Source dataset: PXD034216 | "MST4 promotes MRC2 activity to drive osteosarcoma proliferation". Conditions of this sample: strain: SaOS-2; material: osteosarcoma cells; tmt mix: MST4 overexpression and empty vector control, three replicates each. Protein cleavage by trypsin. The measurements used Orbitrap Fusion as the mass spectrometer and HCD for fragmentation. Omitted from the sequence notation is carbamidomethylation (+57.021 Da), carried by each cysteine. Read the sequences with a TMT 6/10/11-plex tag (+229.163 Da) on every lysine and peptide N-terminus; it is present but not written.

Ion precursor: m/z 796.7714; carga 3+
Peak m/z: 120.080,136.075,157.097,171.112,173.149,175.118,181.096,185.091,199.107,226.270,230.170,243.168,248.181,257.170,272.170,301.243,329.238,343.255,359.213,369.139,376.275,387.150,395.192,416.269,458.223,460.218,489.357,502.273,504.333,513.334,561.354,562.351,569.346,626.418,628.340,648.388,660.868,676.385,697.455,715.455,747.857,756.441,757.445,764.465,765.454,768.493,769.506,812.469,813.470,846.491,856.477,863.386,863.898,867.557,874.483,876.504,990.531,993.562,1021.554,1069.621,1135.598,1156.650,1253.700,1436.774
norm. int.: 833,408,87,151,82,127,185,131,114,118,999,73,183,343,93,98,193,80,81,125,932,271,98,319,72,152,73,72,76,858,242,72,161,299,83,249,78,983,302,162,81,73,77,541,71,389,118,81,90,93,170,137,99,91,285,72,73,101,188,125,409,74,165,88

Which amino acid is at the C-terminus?
Lysine, K.

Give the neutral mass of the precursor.
The calculation (m/z − 1.00728) × 3 returns 2387.292 Da.

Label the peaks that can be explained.
mz,ion
376.275,y1 +K
257.170,y2^2 +H
626.418,y3 +L
697.455,y4 +A
768.493,y5 +A
867.557,y6 +V
1069.621,y8 +SD
1156.650,y9 +S
1253.700,y10 +P
329.238,b1 +V
416.269,b2 +S
676.385,b4 +PY
874.483,b6 +PT
1021.554,b7 +F
1135.598,b8 +N
856.477,b6-H2O
301.243,a1
648.388,a4
846.491,a6
993.562,a7
157.097,internal SP-CO
171.112,internal VA
181.096,internal PT-H2O
185.091,internal SP
199.107,internal PT
387.150,internal PSSD
460.218,internal PTFN
120.080,immonium F
136.075,immonium Y
230.170,tag ion

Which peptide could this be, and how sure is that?
VSPYPTFNPSSDVAALHK (prob. 0.99)

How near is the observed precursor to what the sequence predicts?
Theoretical m/z 796.7703; mass error +1.4 ppm.

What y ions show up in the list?
y1, y2, y3, y4, y5, y6, y8, y9 and y10.

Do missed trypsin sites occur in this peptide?
No, none.